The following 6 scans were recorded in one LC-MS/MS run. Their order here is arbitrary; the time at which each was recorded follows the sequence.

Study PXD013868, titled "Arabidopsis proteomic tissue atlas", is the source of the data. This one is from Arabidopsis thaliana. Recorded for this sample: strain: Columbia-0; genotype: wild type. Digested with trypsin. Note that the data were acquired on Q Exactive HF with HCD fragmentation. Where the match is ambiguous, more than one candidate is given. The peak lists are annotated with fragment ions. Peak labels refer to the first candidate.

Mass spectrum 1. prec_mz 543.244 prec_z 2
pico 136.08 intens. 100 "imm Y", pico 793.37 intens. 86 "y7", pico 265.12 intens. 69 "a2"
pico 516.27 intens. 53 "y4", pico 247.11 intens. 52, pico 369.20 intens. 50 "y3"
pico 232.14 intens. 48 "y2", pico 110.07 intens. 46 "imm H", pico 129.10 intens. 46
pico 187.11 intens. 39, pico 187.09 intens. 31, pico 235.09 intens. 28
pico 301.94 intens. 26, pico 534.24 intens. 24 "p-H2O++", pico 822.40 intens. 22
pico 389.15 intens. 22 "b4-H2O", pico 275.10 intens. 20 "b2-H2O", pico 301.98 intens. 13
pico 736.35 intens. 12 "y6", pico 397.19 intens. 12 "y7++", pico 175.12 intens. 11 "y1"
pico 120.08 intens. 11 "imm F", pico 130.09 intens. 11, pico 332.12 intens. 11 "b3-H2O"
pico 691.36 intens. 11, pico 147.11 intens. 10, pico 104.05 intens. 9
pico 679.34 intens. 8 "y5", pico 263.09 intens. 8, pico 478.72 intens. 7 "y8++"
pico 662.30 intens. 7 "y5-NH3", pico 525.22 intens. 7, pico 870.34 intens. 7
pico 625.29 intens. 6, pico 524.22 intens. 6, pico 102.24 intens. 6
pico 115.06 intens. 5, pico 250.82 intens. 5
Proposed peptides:
1. EYGGYFHGR	99%
RT: 43.3 min

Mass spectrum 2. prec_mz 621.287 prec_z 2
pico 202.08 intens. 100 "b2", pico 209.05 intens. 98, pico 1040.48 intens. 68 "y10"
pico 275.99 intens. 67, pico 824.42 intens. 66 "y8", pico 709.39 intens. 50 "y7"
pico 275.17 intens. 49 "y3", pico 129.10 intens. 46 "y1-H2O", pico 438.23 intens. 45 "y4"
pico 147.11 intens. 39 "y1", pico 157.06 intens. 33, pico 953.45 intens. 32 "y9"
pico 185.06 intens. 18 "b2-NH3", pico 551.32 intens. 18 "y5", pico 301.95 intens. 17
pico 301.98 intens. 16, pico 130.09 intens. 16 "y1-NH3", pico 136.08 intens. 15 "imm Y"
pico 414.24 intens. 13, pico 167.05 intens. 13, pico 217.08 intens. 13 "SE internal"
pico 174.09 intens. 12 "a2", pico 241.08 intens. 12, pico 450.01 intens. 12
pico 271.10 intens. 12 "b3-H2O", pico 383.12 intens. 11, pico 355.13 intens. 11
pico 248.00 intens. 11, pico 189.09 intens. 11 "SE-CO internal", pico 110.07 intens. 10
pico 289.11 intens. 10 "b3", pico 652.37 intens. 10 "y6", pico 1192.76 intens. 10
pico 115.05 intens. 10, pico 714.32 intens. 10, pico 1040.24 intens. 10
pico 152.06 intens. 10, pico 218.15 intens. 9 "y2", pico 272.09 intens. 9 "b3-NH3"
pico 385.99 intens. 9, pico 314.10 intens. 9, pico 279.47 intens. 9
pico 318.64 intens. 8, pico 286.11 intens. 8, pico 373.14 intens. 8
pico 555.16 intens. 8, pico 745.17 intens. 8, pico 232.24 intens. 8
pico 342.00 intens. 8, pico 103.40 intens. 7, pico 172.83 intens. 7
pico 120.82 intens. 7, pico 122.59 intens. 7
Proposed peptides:
1. SNSEDGTLYGAK	99%
RT: 36.2 min

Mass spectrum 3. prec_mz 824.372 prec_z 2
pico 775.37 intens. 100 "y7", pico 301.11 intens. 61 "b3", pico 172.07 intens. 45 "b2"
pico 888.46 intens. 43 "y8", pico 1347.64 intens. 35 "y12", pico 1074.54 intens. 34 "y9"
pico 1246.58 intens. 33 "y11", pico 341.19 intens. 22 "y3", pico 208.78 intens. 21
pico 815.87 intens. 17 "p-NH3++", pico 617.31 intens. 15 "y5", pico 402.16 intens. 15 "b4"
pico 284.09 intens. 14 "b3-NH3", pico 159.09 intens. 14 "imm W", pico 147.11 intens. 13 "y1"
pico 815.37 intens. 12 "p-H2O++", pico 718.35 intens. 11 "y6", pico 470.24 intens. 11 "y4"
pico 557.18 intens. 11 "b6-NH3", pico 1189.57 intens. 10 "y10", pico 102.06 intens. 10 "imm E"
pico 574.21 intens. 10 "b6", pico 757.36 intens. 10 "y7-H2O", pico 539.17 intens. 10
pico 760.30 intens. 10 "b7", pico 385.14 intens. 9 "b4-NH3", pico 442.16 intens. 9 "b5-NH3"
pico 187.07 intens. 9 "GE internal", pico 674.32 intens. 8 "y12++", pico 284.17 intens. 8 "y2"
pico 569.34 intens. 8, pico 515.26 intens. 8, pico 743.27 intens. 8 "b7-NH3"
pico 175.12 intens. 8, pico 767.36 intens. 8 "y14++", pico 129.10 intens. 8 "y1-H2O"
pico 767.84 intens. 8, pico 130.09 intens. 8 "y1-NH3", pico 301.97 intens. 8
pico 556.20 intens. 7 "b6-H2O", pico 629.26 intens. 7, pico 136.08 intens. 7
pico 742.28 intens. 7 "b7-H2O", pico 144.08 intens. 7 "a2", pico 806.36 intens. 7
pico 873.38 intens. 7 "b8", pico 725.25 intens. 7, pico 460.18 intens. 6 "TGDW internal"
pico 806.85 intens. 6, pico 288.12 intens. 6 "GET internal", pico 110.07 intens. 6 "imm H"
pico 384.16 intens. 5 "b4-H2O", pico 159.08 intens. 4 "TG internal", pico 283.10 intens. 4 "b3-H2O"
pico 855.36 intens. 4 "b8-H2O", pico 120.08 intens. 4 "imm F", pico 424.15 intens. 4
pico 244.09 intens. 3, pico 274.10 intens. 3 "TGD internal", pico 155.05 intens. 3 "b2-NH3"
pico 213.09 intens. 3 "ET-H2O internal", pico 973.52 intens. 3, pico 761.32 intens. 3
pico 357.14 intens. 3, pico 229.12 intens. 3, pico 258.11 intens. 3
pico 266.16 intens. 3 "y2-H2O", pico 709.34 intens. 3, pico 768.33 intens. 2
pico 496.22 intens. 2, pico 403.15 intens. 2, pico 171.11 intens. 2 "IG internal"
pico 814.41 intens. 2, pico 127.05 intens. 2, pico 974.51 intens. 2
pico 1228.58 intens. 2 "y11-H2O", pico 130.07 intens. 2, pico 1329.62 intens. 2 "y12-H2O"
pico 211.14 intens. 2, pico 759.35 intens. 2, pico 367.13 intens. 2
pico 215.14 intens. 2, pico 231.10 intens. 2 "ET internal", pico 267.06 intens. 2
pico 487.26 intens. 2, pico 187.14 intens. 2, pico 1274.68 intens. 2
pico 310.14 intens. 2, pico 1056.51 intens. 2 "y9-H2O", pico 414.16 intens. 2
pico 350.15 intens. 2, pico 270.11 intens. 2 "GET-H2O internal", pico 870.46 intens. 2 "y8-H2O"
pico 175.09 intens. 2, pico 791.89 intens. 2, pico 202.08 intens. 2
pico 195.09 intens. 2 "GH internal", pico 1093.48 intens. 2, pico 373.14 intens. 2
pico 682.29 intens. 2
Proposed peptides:
1. NGETGDWIGTFEGHK	99%
RT: 74.6 min

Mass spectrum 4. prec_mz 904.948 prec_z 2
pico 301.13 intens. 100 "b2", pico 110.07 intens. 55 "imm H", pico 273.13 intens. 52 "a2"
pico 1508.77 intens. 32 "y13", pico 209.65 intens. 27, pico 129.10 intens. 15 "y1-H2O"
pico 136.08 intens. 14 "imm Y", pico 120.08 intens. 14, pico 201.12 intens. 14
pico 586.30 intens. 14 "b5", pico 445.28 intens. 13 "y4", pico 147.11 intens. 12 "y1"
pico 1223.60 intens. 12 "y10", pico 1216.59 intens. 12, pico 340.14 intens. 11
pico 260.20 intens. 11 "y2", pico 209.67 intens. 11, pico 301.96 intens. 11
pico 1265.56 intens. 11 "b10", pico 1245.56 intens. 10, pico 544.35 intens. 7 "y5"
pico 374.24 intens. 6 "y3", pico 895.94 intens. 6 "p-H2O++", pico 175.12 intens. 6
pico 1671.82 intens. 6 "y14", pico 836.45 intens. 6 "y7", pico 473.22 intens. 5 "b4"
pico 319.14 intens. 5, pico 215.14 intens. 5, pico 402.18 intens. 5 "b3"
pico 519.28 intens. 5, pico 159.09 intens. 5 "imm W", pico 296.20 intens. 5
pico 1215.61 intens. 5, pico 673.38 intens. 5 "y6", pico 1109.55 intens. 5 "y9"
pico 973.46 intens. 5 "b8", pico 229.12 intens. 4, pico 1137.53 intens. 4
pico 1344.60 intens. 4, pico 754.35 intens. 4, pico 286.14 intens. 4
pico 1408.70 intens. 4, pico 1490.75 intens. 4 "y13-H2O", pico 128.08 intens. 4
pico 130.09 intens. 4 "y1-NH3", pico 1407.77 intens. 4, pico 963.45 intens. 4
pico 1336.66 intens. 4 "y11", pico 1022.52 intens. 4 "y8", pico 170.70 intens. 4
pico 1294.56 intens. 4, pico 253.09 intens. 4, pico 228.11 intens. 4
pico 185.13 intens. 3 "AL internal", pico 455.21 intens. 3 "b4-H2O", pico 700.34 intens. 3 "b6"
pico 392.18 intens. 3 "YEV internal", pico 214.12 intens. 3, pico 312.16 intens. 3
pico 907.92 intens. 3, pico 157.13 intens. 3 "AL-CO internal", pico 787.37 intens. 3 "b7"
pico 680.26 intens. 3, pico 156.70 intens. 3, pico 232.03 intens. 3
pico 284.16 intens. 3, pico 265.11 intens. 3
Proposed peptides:
1. HYTALNSWYEVANLK	90%
RT: 86.3 min

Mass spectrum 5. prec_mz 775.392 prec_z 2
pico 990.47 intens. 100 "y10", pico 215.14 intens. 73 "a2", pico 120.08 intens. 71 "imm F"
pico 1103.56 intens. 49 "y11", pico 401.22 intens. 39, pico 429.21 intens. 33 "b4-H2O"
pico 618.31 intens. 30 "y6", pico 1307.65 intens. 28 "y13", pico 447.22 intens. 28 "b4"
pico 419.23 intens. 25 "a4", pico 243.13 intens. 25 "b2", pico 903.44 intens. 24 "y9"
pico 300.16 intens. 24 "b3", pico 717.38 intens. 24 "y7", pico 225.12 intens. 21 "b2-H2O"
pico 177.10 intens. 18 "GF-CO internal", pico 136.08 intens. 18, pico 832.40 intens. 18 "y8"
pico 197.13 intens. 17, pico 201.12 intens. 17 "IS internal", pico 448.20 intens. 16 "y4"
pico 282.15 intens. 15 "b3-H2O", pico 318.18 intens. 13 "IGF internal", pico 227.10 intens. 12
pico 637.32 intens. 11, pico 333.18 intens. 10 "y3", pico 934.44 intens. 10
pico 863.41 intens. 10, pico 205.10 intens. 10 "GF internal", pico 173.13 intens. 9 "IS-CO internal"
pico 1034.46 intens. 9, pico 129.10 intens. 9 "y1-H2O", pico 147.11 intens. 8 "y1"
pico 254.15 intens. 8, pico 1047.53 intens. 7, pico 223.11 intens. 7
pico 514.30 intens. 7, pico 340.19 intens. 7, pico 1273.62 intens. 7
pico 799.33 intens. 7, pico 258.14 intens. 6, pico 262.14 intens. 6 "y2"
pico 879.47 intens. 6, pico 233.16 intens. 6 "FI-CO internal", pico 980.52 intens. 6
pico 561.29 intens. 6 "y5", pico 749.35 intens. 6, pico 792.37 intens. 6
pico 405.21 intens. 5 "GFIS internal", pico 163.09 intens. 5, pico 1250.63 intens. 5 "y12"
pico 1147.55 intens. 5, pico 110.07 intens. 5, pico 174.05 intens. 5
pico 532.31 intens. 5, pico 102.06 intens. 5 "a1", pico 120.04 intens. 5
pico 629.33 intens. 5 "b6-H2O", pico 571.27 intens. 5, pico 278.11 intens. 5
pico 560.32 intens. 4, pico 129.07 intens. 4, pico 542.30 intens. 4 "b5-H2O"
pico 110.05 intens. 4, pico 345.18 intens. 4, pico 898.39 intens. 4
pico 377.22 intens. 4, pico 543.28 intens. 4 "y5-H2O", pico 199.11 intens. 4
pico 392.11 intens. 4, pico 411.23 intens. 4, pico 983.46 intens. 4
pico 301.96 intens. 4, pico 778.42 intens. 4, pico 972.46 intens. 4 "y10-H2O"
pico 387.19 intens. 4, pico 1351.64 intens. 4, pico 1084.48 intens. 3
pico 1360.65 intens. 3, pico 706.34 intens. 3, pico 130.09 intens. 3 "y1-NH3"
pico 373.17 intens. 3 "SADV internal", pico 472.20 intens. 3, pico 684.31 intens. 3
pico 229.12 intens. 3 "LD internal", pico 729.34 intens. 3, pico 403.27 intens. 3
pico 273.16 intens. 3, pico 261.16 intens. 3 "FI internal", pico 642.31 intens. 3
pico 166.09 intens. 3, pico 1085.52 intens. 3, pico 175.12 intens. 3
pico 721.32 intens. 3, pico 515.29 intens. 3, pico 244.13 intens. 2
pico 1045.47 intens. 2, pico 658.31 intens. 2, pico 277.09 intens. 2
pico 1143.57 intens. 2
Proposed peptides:
1. EIGFISADVGLDADK	99%
RT: 88.6 min

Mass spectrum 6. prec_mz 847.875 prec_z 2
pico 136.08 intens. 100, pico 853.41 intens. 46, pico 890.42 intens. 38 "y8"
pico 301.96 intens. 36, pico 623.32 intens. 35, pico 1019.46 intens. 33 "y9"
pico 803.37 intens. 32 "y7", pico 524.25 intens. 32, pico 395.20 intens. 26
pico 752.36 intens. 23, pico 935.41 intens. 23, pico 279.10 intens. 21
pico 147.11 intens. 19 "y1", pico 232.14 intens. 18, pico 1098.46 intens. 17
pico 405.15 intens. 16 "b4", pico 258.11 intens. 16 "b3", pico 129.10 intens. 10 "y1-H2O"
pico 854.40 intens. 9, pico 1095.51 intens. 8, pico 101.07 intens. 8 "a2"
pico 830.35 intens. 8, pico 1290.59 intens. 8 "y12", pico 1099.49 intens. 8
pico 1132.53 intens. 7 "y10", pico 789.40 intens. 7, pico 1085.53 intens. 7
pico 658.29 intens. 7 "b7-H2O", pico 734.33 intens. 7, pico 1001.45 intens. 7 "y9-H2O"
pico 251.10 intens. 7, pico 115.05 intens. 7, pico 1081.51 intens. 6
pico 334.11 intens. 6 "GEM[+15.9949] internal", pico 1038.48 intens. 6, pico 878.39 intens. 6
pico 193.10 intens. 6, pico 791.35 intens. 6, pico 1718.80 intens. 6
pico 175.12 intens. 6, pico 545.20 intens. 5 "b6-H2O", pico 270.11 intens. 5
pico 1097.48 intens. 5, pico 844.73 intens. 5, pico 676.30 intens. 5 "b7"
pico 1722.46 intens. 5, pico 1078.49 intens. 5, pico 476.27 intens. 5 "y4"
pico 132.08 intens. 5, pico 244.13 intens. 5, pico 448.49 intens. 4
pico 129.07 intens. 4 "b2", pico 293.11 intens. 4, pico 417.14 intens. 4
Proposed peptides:
1. AGEM[+15.9949]GTLESPDDESIK	99%
RT: 47.8 min